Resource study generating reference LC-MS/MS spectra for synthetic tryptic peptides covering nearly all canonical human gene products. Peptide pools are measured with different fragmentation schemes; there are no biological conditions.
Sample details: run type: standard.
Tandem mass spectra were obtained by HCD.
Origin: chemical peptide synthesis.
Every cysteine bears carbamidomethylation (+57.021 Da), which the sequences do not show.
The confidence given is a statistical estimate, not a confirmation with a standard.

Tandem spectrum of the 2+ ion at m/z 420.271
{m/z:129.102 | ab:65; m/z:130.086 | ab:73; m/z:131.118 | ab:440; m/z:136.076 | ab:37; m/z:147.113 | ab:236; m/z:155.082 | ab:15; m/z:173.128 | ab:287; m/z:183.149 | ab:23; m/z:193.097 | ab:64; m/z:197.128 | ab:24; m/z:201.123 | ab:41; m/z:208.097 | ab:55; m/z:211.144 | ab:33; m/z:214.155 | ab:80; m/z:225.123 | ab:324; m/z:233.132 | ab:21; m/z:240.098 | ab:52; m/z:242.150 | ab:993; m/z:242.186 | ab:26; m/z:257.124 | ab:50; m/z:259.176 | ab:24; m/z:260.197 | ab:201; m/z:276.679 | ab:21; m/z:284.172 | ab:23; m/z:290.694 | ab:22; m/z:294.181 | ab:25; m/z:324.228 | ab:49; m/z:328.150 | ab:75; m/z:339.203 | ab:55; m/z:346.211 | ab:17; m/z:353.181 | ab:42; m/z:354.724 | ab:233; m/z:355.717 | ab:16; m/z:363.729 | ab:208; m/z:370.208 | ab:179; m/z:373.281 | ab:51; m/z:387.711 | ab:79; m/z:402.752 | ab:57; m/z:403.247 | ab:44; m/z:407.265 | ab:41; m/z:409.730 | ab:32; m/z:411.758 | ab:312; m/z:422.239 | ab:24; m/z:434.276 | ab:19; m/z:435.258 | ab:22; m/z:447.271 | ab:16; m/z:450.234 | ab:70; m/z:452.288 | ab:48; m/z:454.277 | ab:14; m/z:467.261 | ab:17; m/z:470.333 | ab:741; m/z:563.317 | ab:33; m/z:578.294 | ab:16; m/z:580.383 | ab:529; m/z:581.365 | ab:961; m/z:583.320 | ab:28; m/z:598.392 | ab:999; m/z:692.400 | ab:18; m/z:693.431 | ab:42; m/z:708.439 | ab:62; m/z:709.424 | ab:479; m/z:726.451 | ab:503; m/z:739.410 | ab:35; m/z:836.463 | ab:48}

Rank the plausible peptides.
  LQQPILK [99%]

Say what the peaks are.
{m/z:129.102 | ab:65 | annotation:y1-H2O; m/z:130.086 | ab:73 | annotation:y1-NH3; m/z:131.118 | ab:440 | annotation:unknown; m/z:136.076 | ab:37 | annotation:unknown; m/z:147.113 | ab:236 | annotation:y1; m/z:155.082 | ab:15 | annotation:unknown; m/z:173.128 | ab:287 | annotation:unknown; m/z:183.149 | ab:23 | annotation:internal PI-CO; m/z:193.097 | ab:64 | annotation:unknown; m/z:197.128 | ab:24 | annotation:unknown; m/z:201.123 | ab:41 | annotation:unknown; m/z:208.097 | ab:55 | annotation:unknown; m/z:211.144 | ab:33 | annotation:internal PI; m/z:214.155 | ab:80 | annotation:a2; m/z:225.123 | ab:324 | annotation:b2-NH3; m/z:233.132 | ab:21 | annotation:unknown; m/z:240.098 | ab:52 | annotation:unknown; m/z:242.150 | ab:993 | annotation:b2; m/z:242.186 | ab:26 | annotation:y2-H2O; m/z:257.124 | ab:50 | annotation:internal QQ; m/z:259.176 | ab:24 | annotation:unknown; m/z:260.197 | ab:201 | annotation:y2; m/z:276.679 | ab:21 | annotation:unknown; m/z:284.172 | ab:23 | annotation:unknown; m/z:290.694 | ab:22 | annotation:unknown; m/z:294.181 | ab:25 | annotation:unknown; m/z:324.228 | ab:49 | annotation:internal PIL; m/z:328.150 | ab:75 | annotation:unknown; m/z:339.203 | ab:55 | annotation:internal QPI; m/z:346.211 | ab:17 | annotation:unknown; m/z:353.181 | ab:42 | annotation:b3-NH3; m/z:354.724 | ab:233 | annotation:unknown; m/z:355.717 | ab:16 | annotation:unknown; m/z:363.729 | ab:208 | annotation:y6++; m/z:370.208 | ab:179 | annotation:b3; m/z:373.281 | ab:51 | annotation:y3; m/z:387.711 | ab:79 | annotation:unknown; m/z:402.752 | ab:57 | annotation:unknown; m/z:403.247 | ab:44 | annotation:unknown; m/z:407.265 | ab:41 | annotation:unknown; m/z:409.730 | ab:32 | annotation:unknown; m/z:411.758 | ab:312 | annotation:p-NH3++; m/z:422.239 | ab:24 | annotation:unknown; m/z:434.276 | ab:19 | annotation:unknown; m/z:435.258 | ab:22 | annotation:unknown; m/z:447.271 | ab:16 | annotation:unknown; m/z:450.234 | ab:70 | annotation:b4-NH3; m/z:452.288 | ab:48 | annotation:internal QPIL; m/z:454.277 | ab:14 | annotation:unknown; m/z:467.261 | ab:17 | annotation:b4; m/z:470.333 | ab:741 | annotation:y4; m/z:563.317 | ab:33 | annotation:b5-NH3; m/z:578.294 | ab:16 | annotation:unknown; m/z:580.383 | ab:529 | annotation:unknown; m/z:581.365 | ab:961 | annotation:y5-NH3; m/z:583.320 | ab:28 | annotation:unknown; m/z:598.392 | ab:999 | annotation:y5; m/z:692.400 | ab:18 | annotation:unknown; m/z:693.431 | ab:42 | annotation:b6; m/z:708.439 | ab:62 | annotation:unknown; m/z:709.424 | ab:479 | annotation:y6-NH3; m/z:726.451 | ab:503 | annotation:y6; m/z:739.410 | ab:35 | annotation:unknown; m/z:836.463 | ab:48 | annotation:unknown}

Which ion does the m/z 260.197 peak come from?
The ion observed at m/z 260.197 is y2. It represents the last 2 residues (LK), charge 1+.

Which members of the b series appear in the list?
b2, b3, b4 and b6.

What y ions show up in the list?
y1, y2, y3, y4, y5 and y6.